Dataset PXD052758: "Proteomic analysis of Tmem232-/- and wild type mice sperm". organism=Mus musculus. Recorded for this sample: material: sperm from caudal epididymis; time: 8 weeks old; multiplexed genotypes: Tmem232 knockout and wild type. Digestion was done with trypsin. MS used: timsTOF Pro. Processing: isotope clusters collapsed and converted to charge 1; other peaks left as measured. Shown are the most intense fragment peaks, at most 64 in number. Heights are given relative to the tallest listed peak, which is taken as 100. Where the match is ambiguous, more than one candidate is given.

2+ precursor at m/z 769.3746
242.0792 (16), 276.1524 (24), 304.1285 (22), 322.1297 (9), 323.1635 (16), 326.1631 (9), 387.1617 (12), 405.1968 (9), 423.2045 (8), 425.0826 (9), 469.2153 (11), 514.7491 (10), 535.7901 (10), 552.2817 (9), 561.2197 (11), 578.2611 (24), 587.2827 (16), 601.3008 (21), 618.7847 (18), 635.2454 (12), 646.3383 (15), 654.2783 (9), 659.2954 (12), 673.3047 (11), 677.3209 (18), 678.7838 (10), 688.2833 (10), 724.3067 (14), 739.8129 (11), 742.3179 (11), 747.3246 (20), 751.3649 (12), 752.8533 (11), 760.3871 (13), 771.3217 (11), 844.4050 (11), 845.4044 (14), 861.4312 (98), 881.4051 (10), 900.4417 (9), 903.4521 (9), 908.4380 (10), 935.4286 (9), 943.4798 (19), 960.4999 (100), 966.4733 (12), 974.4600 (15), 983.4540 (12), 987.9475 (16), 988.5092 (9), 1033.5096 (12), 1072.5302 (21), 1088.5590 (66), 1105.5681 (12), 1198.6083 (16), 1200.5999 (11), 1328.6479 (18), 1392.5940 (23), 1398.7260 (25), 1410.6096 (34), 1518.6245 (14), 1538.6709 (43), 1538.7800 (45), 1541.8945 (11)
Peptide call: SSFQQVTNQLEEK
Confidence in the match: 99%
Monoisotopic mass: 1536.7420 Da; Intensity explained: 38%; Backbone bonds with an ion: 7 of 12; Taxon: Mus musculus
Fragment annotation: 276.1524 y(2) | 405.1968 y(3) | 646.3383 y(5) | 760.3871 y(6) | 861.4312 y(7) | 960.4999 y(8) | 1088.5590 y(9) | 578.2611 b(5) | 677.3209 b(6) | 844.4050 y(7)-NH3 | 943.4798 y(8)-NH3 | 1198.6083 y(10)-H2O | 304.1285 b(3)-H2O | 561.2197 b(5)-NH3